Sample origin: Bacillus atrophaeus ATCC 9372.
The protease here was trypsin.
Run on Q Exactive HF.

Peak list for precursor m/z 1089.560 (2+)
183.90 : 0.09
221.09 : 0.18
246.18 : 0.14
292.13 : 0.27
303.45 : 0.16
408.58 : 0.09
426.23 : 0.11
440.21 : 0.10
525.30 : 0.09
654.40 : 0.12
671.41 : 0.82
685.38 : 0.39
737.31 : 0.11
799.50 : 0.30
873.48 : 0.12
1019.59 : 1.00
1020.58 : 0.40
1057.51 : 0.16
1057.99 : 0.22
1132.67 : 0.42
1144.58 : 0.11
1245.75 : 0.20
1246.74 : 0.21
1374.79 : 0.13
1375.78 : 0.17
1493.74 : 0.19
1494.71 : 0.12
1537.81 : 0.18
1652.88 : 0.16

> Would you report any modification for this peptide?
No, none to report.

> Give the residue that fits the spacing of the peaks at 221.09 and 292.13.
The observed gap, 71.04, agrees with the residue mass of alanine (A), 71.04.

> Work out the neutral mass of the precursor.
2177.105 Da. Working: subtract the proton mass 1.00728 from the m/z, then multiply by 2.

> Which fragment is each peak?
1019.59 -> y9, 671.41 -> y6, 1132.67 -> y10, 799.50 -> y7, 292.13 -> b3, 1245.75 -> y11, 221.09 -> b2, 1375.78 -> y12 13C, 1652.88 -> y14, 246.18 -> y2, 1374.79 -> y12, 426.23 -> int. PSQL, 525.30 -> int. PSQLV

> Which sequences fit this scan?
GYASFDYELIGYKPSQLVK
Confidence in the match: 0.99
Runners-up: none

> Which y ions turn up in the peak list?
y2, y6, y7, y9, y10, y11, y12 and y14.

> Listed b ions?
b2 and b3.

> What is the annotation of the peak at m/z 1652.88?
Peak m/z 1652.88 -> y14: the last 14 residues (DYELIGYKPSQLVK), charge 1+.